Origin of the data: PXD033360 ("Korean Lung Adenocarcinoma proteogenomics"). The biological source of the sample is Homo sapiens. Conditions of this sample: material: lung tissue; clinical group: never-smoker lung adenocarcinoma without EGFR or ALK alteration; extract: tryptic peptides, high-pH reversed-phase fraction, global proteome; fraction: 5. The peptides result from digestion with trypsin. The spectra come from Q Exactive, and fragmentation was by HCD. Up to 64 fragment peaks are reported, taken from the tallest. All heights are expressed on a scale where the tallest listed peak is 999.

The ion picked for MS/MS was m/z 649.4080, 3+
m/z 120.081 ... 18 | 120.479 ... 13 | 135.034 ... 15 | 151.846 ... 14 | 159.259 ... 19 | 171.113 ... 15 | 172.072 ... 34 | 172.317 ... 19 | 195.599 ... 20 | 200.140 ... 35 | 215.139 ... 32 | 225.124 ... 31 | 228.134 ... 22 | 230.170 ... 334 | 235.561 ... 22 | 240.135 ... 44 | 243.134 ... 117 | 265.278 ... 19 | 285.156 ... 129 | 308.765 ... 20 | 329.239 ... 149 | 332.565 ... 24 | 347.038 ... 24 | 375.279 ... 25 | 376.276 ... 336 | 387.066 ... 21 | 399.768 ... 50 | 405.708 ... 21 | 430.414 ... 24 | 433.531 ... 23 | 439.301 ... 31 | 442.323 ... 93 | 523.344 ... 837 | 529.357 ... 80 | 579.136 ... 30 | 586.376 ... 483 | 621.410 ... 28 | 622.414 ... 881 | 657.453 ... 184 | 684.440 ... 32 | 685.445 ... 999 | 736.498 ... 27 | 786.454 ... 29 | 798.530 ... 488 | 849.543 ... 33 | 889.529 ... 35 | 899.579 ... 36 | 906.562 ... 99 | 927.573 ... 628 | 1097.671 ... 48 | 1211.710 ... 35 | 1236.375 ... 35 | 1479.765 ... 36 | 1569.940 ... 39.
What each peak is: 376.276 [y(1)+ +K[TMT6plex]], 523.344 [y(2)+ +F], 622.414 [y(3)+ +V], 849.543 [y(5)+ +NI], 906.562 [y(6)+ +G], 329.239 [b(1)+ +[TMT6plex]-V], 442.323 [b(2)+ +I], 529.357 [b(3)+ +S], 586.376 [b(4)+ +G], 685.445 [b(5)+ +V], 798.530 [b(6)+ +L], 927.573 [b(7)+ +Q[Deamidated]], 1097.671 [b(9)+ +LG], 889.529 [y(6)-NH3+], 657.453 [a(5)+], 899.579 [a(7)+], 171.113 [internal LG], 172.072 [internal GN], 200.140 [internal NI-CO], 215.139 [internal LQ[Deamidated]-CO], 228.134 [internal NI], 243.134 [internal LQ[Deamidated]], 285.156 [internal LGN], 120.081 [F immonium], 230.170 [intact tag]
Interpretation: [TMT6plex]-VISGVLQ[Deamidated]LGNIVFK[TMT6plex] - firm, 99%
PTMs: a TMT 6/10/11-plex tag on the N-terminus, deamidation on Q7 and a TMT 6/10/11-plex tag on K14
Formula: C86[13C]8H158N18[15N]2O23
Theoretical neutral mass: 1945.2018 Da
Precursor mass error: +0.2 ppm
Intensity explained: 89%
Backbone bonds with an ion: 12 of 13
Source protein: Myosin-9 (MYH9, P35579)
Protein positions: 342-355
Order taken from the database: N10-I11